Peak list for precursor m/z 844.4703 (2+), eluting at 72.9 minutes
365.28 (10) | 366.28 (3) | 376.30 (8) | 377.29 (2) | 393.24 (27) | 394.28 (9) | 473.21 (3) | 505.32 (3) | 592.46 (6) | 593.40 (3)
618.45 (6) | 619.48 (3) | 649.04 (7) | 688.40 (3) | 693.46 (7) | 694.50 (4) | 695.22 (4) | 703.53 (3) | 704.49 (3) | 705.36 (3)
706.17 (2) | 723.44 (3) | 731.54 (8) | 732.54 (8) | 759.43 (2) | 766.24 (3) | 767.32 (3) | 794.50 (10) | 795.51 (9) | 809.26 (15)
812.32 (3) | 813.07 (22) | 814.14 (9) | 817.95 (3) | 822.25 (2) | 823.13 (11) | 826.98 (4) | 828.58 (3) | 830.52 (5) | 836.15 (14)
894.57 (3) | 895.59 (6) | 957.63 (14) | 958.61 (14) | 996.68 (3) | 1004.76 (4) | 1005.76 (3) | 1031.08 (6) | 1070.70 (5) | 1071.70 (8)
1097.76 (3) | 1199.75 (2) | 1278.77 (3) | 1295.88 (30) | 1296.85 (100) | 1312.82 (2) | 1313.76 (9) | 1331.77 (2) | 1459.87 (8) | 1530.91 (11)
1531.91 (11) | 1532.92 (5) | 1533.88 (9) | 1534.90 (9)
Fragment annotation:
ion	m/z
y1 +K(+229.16)	376.30
y2 +E	505.32
y3 +S	592.46
y4 +T	693.46
y5 +T	794.50
y6 +Y	957.63
y7 +I	1070.70
y9 +PQ	1295.88
b1 +(+229.16)-Y	393.24
b3 +PQ	618.45
b4 +I	731.54
b5 +Y	894.57
b9	1312.82
y9-NH3	1278.77
a1	365.28
a4	703.53
y1+i	377.29
b1+i	394.28
Candidate peptides:
1. (+229.16)-YPQIYTTSEK(+229.16) [confident]
Mods: a TMT 6/10/11-plex tag on the N-terminus and a TMT 6/10/11-plex tag on K10
Intensity explained: 30%
Bonds covered: 8 of 9
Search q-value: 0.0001
Source protein: ATPase family AAA domain-containing protein 2 (ATAD2, Q6PL18)
Position in protein: 655-664
Protein's organism: Homo sapiens
Order taken from the database: P2-Q3

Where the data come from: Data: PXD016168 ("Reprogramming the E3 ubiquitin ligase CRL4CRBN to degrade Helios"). The sample was taken from Homo sapiens. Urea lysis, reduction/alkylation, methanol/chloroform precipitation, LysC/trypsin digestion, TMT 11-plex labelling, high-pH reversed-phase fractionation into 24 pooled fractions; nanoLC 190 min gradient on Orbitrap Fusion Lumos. Sample details: run type: fraction series; strain: Jurkat; material: cells; health: T-cell acute lymphoblastic leukemia cell line; time: 4 hours; tmt channels: vehicle (DMSO) x3, ALV1 1 µM, ALV2 1 µM; fraction: 17. The protease used was trypsin. The instrument was Orbitrap Fusion Lumos, and the fragmentation method was CID. Fragment masses are of low resolution, good to about 0.5 m/z.